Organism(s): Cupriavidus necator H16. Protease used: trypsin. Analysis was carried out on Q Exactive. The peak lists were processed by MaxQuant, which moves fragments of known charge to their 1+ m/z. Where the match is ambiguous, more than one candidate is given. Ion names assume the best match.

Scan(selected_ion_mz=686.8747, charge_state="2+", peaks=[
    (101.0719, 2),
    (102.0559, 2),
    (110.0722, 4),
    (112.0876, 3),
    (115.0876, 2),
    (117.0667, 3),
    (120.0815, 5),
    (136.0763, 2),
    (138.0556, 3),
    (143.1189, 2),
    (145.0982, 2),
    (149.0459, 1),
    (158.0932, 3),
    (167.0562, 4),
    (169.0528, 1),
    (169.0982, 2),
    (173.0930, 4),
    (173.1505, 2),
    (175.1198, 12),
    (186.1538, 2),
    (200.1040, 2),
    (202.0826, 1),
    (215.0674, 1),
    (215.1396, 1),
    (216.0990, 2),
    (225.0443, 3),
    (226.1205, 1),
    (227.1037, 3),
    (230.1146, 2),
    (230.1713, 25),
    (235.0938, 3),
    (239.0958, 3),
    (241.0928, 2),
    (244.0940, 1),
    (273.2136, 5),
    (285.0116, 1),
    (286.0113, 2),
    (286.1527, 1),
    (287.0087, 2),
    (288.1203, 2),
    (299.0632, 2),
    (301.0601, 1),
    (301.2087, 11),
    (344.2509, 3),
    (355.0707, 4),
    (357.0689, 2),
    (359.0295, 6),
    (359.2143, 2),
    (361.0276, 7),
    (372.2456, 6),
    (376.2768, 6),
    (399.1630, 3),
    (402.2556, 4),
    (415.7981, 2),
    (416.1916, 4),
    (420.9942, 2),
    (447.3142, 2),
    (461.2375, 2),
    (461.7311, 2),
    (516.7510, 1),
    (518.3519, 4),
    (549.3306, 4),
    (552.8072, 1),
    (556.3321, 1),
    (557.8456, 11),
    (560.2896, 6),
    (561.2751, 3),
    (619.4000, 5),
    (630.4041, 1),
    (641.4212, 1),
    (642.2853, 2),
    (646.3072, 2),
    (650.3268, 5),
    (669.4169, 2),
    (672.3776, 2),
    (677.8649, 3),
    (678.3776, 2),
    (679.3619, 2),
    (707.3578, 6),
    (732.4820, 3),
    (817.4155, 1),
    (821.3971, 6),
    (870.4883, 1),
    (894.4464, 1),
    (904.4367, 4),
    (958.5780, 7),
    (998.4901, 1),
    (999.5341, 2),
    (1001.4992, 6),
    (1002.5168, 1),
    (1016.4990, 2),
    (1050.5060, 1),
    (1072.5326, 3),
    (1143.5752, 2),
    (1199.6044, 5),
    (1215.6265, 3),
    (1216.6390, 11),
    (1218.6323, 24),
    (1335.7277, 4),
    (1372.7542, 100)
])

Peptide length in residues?
Number of residues: 12.

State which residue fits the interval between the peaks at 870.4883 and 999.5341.
The spacing comes out at 129.0458. That corresponds to glutamate (E), residue mass 129.0426.

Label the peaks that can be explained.
175.12 [y1]; 560.29 [y5]; 817.42 [y8]; 904.44 [y9]; 1001.50 [y10]; 1072.53 [y11]; 301.21 [b1]; 372.25 [b2]; 556.33 [b4]; 669.42 [b5]; 870.49 [b8]; 999.53 [b9]; 158.09 [y1-NH3]; 286.15 [y2-NH3]; 273.21 [a1]; 344.25 [a2]; 641.42 [a5]; 677.86 [precursor-H2O 2+]; 101.07 [imm Q]; 102.06 [imm E]; 112.09 [imm R-NH3]; 230.17 [cleaved tag]

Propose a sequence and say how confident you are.
(tmt)-AAPSLSGGEAQR [0.99]

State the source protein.
UvrABC system protein A (uvrA2, Q0K0W6), residues 1436 to 1447.

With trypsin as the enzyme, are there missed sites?
No missed sites.

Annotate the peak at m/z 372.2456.
The signal at m/z 372.2456 corresponds to b2, namely the first 2 residues (AA), charge 1+.

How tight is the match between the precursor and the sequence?
theoretical_mz=686.8727; error=+2.9 ppm.